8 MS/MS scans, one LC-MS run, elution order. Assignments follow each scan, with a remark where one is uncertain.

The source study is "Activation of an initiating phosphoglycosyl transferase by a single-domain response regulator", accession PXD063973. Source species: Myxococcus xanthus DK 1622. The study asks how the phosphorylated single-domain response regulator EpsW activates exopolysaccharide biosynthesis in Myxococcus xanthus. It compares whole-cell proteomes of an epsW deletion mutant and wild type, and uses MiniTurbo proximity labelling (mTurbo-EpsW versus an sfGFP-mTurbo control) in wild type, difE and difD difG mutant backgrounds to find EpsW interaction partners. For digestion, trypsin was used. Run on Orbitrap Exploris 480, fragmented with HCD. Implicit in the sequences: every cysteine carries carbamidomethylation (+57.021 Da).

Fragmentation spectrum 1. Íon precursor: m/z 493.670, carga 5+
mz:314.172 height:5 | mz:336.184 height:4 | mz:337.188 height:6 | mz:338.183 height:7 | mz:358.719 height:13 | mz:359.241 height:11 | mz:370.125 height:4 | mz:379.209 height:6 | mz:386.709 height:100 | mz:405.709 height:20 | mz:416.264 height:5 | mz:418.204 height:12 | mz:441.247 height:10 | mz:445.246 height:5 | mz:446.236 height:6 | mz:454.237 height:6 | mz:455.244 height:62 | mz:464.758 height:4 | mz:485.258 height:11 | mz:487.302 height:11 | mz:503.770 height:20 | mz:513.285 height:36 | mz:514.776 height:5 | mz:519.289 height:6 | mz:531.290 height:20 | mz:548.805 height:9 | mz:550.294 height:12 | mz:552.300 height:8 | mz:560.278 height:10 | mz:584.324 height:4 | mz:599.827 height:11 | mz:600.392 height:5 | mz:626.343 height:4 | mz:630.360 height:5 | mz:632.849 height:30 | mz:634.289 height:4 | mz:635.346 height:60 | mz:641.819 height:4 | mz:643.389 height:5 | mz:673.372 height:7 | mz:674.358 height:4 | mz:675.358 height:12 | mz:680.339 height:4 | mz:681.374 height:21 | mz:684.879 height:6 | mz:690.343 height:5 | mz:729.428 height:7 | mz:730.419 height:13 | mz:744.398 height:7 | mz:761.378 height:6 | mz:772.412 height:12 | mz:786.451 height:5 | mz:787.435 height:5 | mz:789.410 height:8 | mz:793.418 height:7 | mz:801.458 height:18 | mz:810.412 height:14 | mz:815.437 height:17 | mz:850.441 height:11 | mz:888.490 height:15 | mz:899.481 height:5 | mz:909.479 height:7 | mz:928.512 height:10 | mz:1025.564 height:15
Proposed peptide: KHASLTGDVPPPPAAPPDVK[+14.0157]AEQK (speculative); else KHASLTGDVPPPPAAPPDVKAE[+14.0157]QK (speculative)
Peak identities, assuming the first:
  358.719 y6++
  928.512 y8
  464.758 y8++
  1025.564 y9
  513.285 y9++
  548.805 y10++
  584.324 y11++
  632.849 y12++
  681.374 y13++
  519.289 y15+++
  810.412 b8
  405.709 b8++
  909.479 b9
  455.244 b9++
  503.770 b10++
  336.184 b10+++
  552.300 b11++
  446.236 b9-H2O++
  337.188 int. PPAA
  531.290 int. PPPPAA

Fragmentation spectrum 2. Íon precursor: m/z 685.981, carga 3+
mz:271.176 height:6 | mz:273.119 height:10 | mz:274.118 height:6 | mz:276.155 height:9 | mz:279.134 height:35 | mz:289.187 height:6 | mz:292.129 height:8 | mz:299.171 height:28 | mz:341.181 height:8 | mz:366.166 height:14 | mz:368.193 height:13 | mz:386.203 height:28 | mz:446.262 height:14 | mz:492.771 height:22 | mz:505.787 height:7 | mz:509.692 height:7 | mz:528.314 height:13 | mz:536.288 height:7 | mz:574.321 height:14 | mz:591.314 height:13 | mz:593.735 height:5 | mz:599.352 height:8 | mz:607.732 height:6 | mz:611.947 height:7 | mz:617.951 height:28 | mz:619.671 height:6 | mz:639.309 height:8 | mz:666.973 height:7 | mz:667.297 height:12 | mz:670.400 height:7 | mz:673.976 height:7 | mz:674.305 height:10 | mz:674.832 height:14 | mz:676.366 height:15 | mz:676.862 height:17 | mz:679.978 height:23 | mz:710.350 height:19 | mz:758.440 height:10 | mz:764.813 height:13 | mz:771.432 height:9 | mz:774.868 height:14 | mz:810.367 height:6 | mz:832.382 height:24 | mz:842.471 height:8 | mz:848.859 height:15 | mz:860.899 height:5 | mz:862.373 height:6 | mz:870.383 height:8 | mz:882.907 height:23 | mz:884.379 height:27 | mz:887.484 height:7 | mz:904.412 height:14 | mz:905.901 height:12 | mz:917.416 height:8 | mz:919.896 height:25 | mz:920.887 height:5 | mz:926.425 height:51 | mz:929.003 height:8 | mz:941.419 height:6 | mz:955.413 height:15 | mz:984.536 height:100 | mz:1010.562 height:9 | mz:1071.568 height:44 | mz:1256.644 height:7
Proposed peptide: no confident match

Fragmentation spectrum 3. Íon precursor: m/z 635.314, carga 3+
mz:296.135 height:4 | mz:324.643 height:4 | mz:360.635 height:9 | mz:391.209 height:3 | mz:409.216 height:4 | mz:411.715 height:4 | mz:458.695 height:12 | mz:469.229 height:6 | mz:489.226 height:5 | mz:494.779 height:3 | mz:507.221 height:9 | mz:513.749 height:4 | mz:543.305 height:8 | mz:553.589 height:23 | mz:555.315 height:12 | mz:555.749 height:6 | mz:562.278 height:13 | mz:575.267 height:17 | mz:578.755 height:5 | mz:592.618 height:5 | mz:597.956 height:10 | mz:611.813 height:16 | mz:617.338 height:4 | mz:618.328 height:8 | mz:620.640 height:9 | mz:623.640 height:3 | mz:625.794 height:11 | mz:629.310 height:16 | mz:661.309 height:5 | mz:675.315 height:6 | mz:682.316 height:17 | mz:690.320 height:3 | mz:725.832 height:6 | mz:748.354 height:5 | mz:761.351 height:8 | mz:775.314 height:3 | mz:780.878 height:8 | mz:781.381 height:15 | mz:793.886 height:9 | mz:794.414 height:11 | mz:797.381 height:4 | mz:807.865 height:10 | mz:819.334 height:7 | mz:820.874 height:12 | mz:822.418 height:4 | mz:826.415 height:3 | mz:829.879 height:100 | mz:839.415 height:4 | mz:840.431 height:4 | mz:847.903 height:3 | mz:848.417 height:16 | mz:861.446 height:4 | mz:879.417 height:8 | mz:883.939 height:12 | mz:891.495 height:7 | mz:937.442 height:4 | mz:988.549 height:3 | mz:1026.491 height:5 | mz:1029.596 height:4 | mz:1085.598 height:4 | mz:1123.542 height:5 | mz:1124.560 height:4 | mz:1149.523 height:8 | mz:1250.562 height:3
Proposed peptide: HASLTGDVPPPPAAPPDVK with a calcium ion in place of two protons (+37.947 Da) (unlocalised) (good)
Peak identities:
  555.315 y5
  891.495 y9
  988.549 y10
  494.779 y10++
  1085.598 y11
  543.305 y11++
  748.354 y15++
  848.417 y17++
  883.939 y18++
  296.135 b3
  409.216 b4
  360.635 b7++
  819.334 b8
  458.695 b9++
  507.221 b10++
  555.749 b11++
  675.315 b14++
  829.879 b17++
  879.417 b18++
  839.415 y17-H2O++
  391.209 b4-H2O
  820.874 b17-H2O++
  629.310 precursor-H2O+++

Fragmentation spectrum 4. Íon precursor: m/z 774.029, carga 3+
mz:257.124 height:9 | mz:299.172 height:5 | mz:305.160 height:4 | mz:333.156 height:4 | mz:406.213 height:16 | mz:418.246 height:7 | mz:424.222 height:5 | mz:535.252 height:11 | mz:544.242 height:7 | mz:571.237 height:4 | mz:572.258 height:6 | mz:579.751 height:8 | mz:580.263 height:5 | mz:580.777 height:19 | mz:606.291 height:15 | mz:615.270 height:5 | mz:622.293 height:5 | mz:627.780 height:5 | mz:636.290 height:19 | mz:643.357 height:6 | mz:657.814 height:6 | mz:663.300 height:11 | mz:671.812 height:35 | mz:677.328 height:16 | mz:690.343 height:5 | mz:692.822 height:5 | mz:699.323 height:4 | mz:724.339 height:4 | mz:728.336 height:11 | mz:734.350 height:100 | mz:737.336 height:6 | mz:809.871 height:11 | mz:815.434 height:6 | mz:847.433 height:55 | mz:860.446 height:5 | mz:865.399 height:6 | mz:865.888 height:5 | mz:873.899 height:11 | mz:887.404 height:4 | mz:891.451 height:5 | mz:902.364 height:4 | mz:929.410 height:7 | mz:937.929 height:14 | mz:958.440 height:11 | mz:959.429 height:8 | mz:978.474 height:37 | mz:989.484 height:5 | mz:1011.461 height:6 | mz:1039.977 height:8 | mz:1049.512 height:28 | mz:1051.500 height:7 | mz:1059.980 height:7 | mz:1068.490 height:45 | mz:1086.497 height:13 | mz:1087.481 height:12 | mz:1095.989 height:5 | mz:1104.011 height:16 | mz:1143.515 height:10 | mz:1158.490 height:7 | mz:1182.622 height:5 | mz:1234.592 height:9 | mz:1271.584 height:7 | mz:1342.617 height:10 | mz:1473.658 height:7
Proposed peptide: unidentified

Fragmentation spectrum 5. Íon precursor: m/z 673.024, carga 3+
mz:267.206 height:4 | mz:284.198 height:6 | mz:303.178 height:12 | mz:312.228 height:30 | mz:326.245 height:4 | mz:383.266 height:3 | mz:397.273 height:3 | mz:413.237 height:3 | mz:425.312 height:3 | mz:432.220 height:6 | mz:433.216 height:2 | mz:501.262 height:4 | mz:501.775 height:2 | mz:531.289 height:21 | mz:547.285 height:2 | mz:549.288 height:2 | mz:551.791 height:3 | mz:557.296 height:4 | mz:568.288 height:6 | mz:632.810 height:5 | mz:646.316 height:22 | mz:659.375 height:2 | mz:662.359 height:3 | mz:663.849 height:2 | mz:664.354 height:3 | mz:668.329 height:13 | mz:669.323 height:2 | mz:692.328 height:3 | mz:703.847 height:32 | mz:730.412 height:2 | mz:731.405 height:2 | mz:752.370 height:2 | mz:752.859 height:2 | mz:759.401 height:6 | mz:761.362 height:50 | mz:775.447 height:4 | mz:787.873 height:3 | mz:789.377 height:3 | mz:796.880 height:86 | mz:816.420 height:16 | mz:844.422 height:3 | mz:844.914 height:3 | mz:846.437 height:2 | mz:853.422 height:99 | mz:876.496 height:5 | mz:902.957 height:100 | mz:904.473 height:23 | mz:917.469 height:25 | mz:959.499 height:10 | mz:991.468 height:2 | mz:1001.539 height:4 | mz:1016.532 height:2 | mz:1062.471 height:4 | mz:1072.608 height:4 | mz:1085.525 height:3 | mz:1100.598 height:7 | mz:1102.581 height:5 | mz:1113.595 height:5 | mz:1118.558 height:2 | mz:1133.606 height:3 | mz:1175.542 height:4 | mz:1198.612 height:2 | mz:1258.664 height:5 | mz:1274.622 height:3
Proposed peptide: VLVLADAAEPVTGIDVEGAR plus a sodium ion in place of a proton (+21.982 Da), site not determined (good)
Peak identities:
  303.178 y3
  432.220 y4
  531.289 y5
  646.316 y6
  759.401 y7
  816.420 y8
  917.469 y9
  1016.532 y10
  1113.595 y11
  557.296 y11++
  632.810 y12++
  668.329 y13++
  703.847 y14++
  761.362 y15++
  796.880 y16++
  853.422 y17++
  902.957 y18++
  959.499 y19++
  312.228 b3
  425.312 b4
  904.473 b9
  1100.598 b11
  1258.664 b13
  787.873 y16-H2O++
  844.422 y17-H2O++
  844.914 y17-NH3++
  1072.608 a11
  284.198 int. VLA
  326.245 int. LVL

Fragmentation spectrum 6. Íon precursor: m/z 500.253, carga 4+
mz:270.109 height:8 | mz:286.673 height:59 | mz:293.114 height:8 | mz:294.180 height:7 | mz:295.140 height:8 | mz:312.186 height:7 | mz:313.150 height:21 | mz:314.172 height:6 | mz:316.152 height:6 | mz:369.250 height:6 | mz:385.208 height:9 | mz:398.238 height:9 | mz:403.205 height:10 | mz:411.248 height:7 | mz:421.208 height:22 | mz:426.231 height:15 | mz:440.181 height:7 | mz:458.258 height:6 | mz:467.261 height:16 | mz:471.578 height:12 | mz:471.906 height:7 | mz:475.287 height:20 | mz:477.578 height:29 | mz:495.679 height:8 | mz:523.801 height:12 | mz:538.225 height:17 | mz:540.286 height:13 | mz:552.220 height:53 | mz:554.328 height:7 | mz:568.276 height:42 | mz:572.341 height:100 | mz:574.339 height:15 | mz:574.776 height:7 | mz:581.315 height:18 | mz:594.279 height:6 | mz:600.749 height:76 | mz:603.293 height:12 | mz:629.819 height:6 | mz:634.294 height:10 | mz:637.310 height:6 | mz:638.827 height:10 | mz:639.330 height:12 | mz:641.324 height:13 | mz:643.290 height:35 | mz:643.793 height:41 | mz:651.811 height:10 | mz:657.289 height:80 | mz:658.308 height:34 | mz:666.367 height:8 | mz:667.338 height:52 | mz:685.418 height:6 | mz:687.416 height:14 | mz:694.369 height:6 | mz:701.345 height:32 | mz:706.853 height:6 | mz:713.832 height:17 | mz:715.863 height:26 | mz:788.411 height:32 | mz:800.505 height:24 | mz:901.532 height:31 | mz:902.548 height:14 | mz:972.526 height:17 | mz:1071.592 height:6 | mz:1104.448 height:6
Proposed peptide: KYEFPGDDIPIIPGSALK, carrying a calcium ion in place of two protons (+37.947 Da) at an undetermined site (good)
Peak identities:
  475.287 y5
  572.341 y6
  286.673 y6++
  685.418 y7
  581.315 y11++
  638.827 y12++
  667.338 y13++
  715.863 y14++
  421.208 b3
  568.276 b4
  495.679 b8++
  552.220 b9++
  600.749 b10++
  657.289 b11++
  713.832 b12++
  458.258 y5-NH3
  554.328 y6-H2O
  629.819 y12-H2O++
  706.853 y14-H2O++
  270.109 int. PGD
  293.114 int. YE
  313.150 int. PGSA
  426.231 int. PGSAL
  440.181 int. YEF
  639.330 y12++ iso1

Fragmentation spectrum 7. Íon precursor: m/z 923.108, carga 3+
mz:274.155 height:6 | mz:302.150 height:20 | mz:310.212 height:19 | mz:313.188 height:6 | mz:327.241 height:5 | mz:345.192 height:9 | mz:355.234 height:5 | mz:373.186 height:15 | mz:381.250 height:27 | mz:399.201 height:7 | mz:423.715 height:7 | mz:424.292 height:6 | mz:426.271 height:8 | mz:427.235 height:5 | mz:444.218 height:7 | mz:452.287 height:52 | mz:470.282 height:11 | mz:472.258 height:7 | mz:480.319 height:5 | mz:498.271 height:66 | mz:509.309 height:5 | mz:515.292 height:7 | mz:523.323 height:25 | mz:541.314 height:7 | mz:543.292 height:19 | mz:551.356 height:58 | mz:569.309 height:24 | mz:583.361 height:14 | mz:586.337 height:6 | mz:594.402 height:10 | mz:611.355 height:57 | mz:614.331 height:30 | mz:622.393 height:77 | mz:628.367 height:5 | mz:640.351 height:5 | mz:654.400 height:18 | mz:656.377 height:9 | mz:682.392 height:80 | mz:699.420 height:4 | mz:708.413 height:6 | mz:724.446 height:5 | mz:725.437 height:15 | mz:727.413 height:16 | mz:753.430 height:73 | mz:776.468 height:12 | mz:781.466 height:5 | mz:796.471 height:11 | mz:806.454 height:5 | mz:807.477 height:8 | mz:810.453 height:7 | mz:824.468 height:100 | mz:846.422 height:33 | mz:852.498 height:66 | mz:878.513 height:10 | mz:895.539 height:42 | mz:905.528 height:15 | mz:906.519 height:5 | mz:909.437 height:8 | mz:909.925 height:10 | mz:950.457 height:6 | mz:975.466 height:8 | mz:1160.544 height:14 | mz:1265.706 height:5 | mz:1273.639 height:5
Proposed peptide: AEGFEVLGFPANN[+0.9840]FLGQEPGSESEIK (speculative); else AEGFEVLGFPAN[+0.9840]NFLGQEPGSESEIK (speculative)
Peak identities, assuming the first:
  846.422 y8
  423.715 y8++
  975.466 y9
  1160.544 y11
  1273.639 y12
  909.437 y17++
  950.457 b9

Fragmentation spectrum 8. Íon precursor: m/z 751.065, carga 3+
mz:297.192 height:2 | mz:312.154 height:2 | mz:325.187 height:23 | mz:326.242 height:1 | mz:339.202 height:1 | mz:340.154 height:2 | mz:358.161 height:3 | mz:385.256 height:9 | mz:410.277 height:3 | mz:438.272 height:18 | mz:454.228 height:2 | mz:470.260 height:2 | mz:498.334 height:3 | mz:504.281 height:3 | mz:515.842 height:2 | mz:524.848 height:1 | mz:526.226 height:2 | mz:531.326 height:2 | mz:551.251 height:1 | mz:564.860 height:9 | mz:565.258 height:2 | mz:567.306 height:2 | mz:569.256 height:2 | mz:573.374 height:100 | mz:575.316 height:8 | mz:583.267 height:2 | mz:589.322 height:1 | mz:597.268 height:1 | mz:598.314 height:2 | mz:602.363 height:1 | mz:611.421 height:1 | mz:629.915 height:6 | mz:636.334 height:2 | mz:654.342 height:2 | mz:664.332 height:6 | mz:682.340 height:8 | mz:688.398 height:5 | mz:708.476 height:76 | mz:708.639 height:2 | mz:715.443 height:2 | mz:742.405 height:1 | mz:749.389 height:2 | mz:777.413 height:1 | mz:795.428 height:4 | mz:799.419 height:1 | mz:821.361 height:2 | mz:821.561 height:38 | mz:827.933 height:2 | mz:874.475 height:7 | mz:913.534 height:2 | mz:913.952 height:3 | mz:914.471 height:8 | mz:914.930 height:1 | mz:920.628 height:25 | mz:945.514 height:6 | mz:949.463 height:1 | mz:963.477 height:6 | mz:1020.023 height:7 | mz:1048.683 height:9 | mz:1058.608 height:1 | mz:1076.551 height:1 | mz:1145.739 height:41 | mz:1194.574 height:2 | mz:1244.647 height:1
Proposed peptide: VLIVDDVASSGDTLELATALAR, carrying a sodium ion in place of a proton (+21.982 Da) at an undetermined site (tentative)
Peak identities:
  531.326 y5
  602.363 y6
  715.443 y7
  1058.608 y10
  598.314 y11++
  749.389 y15++
  913.952 y18++
  963.477 y19++
  1020.023 y20++
  1076.551 y21++
  326.242 b3
  589.322 y11-H2O++